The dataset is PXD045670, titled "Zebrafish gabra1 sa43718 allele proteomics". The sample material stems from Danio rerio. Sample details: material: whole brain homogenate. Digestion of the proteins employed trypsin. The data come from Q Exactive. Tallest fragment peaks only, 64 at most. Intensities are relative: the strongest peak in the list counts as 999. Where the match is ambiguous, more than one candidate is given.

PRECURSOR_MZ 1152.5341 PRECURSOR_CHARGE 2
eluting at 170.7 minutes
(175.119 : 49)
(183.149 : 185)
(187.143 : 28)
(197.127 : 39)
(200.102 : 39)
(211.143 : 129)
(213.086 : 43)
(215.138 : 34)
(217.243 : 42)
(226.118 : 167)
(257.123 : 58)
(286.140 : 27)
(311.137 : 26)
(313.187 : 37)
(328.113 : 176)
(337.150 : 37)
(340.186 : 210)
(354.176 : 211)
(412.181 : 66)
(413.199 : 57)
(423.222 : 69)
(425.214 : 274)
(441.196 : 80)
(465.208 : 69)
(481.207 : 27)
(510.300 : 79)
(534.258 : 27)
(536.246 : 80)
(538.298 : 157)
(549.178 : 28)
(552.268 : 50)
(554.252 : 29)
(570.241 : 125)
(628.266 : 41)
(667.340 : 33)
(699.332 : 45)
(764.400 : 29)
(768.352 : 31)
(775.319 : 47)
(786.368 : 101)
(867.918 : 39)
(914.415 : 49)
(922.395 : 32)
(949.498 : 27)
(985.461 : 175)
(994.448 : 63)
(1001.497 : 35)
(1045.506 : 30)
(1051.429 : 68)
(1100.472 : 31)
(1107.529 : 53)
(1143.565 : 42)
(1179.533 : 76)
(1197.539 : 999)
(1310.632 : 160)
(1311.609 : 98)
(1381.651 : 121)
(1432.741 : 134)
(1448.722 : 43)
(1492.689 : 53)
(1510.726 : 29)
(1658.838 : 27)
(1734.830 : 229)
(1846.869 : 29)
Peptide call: DDPIEPQQAIPDAQSFEFEK (confidence 98%)
Modifications: none | Formula: C102H150N24O37 | Calculated mass: 2303.0594 Da | Precursor mass error: -2.5 ppm | Intensity explained: 76% | Bond coverage: 12 of 19 | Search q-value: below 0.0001 | Precursor neutral mass: 2303.054 Da | Order not shown by the fragments: D1-P3, P6-Q8, P11-D12, F18-K20
Annotated peaks: 183.15 [int PI-CO]; 200.10 [int QA]; 211.14 [int PI]; 213.09 [int DP]; 226.12 [int PQ]; 257.12 [int QQ]; 313.19 [int QAI]; 328.11 [b3]; 340.19 [int PIE]; 354.18 [int PQQ]; 412.18 [int PDAQ]; 413.20 [a4]; 423.22 [y3]; 425.21 [int PQQA]; 441.20 [b4]; 534.26 [y4-H2O]; 538.30 [int PQQAI]; 552.27 [y4]; 570.24 [b5]; 699.33 [y5]; 768.35 [y6-H2O]; 786.37 [y6]; 867.92 [y15²⁺]; 914.42 [y7]; 985.46 [y8]; 994.45 [b9]; 1107.53 [b10]; 1179.53 [y10-H2O]; 1197.54 [y10]; 1310.63 [y11]; 1381.65 [y12]; 1492.69 [y13-NH3]; 1734.83 [y15]